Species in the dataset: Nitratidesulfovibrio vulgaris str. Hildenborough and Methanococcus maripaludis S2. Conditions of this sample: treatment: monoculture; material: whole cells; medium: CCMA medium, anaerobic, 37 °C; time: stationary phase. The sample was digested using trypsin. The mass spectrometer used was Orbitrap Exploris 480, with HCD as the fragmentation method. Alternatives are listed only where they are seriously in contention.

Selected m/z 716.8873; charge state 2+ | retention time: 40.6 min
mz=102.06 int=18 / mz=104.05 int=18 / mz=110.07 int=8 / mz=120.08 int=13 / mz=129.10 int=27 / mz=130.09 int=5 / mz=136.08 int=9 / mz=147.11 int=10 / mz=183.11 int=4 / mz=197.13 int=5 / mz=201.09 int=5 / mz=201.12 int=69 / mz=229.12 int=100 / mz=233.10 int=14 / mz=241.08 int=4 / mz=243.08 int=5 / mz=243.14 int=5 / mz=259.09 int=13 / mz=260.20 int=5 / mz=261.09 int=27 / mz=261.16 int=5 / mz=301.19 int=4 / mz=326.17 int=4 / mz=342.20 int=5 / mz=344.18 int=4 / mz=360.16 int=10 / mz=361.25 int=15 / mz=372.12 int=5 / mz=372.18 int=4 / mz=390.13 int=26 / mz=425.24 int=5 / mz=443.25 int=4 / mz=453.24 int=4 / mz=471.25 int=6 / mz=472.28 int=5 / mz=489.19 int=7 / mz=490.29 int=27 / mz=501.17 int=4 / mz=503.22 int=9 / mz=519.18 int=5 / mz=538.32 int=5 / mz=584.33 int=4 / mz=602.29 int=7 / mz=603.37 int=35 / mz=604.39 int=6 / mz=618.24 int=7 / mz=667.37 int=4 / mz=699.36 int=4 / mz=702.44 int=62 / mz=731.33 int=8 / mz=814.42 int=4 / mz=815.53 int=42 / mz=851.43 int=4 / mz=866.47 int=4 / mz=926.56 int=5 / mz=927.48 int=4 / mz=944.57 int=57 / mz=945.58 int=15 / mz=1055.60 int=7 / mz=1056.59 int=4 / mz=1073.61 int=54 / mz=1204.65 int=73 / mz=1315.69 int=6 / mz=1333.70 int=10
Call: VEMEEIVIETLK
Assignment confidence: very high, 99%
PTMs: none | Elemental formula: C63H109N13O22S | Precursor error: +4.9 ppm | Share of listed intensity explained: 85% | Bonds covered: 11 of 11 | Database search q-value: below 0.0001 | Source protein: Branched-chain-amino-acid aminotransferase (ilvE, Q6M0Y6) | Location: 67-78
Labelled peaks:
| m/z | ion |
|---|---|
| 102.06 | E immonium |
| 104.05 | M immonium |
| 129.10 | y1-H2O |
| 130.09 | y1-NH3 |
| 147.11 | y1 |
| 201.12 | a2 |
| 229.12 | b2 |
| 233.10 | internal EM-CO |
| 241.08 | internal EE-H2O |
| 243.08 | internal EM-H2O |
| 243.14 | internal EI |
| 259.09 | internal EE |
| 260.20 | y2 |
| 261.09 | internal EM |
| 326.17 | internal IET-H2O |
| 342.20 | internal EIV |
| 344.18 | internal IET |
| 360.16 | b3 |
| 361.25 | y3 |
| 372.12 | internal EME-H2O |
| 372.18 | internal EEI |
| 390.13 | internal EME |
| 443.25 | internal VIET |
| 471.25 | internal EEIV |
| 472.28 | y4-H2O |
| 490.29 | y4 |
| 503.22 | internal MEEI |
| 519.18 | internal EMEE |
| 603.37 | y5 |
| 702.44 | y6 |
| 731.33 | b6 |
| 815.53 | y7 |
| 926.56 | y8-H2O |
| 944.57 | y8 |
| 1055.60 | y9-H2O |
| 1056.59 | y9-NH3 |
| 1073.61 | y9 |
| 1204.65 | y10 |
| 1315.69 | y11-H2O |
| 1333.70 | y11 |